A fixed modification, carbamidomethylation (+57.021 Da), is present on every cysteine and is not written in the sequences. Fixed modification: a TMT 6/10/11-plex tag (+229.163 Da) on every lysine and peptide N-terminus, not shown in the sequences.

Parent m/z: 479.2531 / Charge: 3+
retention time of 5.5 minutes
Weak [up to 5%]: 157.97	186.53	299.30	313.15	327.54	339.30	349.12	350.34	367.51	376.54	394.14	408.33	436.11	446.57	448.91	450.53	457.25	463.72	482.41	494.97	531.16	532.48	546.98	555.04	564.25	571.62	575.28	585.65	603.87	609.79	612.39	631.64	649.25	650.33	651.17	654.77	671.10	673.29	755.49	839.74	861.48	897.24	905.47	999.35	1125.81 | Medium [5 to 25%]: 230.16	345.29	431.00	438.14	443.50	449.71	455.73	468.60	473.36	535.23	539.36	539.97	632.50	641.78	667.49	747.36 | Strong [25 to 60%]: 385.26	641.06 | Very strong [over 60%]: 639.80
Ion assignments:
* 339.30 = a1
* 385.26 = b5²⁺
* 449.71 = b6²⁺
* 473.36 = precursor-H2O³⁺
* 535.23 = y7²⁺
* 539.36 = y2
* 575.28 = b3
* 632.50 = b4
* 667.49 = y3
* 861.48 = y5
Matches:
1) HAHGDQYK and a sodium ion in place of a proton (+21.982 Da), position not fixed by the fragments | 90%
Measured neutral mass: 1434.737 Da

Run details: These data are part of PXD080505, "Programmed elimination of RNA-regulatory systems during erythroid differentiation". The study's record names Homo sapiens and Mus musculus. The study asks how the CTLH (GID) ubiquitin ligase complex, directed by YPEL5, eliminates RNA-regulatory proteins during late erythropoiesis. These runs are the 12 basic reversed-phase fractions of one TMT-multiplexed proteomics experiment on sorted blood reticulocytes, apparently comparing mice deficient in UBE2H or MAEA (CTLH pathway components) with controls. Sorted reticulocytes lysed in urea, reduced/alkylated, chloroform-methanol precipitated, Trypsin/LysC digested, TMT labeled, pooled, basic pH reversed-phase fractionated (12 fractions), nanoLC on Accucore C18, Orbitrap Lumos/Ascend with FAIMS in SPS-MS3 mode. Conditions of this sample: material: sorted blood reticulocytes; method: TMT multiplexed, SPS-MS3 with FAIMS; fraction: BPRP fraction 12. The sample was digested using trypsin. Fragment ions were generated by CID. Expect fragment mass errors of up to 0.5 m/z.